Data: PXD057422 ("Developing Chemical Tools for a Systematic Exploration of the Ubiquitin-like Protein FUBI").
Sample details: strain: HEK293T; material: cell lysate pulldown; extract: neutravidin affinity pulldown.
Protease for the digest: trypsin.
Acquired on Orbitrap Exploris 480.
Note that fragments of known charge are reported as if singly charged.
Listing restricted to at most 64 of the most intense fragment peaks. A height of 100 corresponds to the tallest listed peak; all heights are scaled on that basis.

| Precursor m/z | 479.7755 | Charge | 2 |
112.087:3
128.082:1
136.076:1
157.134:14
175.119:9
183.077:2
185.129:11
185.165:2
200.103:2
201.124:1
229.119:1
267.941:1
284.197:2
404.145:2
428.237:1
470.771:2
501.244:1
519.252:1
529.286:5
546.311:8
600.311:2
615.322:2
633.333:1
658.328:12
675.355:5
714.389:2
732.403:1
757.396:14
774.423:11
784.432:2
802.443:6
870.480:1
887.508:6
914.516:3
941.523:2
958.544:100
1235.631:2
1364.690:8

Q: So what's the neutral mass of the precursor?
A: Neutral mass = 2 × (m/z − 1.00728) = 957.536 Da.

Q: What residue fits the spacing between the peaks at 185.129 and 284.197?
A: The distance between the peaks is 99.068, which fits the residue mass of valine (V), 99.068.

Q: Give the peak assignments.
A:
112.087 → imm(R-NH3)
157.134 → a2
175.119 → y1
185.129 → b2
201.124 → internal VE-CO
229.119 → internal VE
284.197 → b3
428.237 → y3-NH3
470.771 → prec-H2O^2
501.244 → internal ETNR
529.286 → y4-NH3
546.311 → y4
658.328 → y5-NH3
675.355 → y5
757.396 → y6-NH3
774.423 → y6
784.432 → b7
870.480 → y7-NH3
887.508 → y7
958.544 → prec

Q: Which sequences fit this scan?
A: ALVETNRR, 99%

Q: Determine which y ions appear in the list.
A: y1, y4, y5, y6 and y7.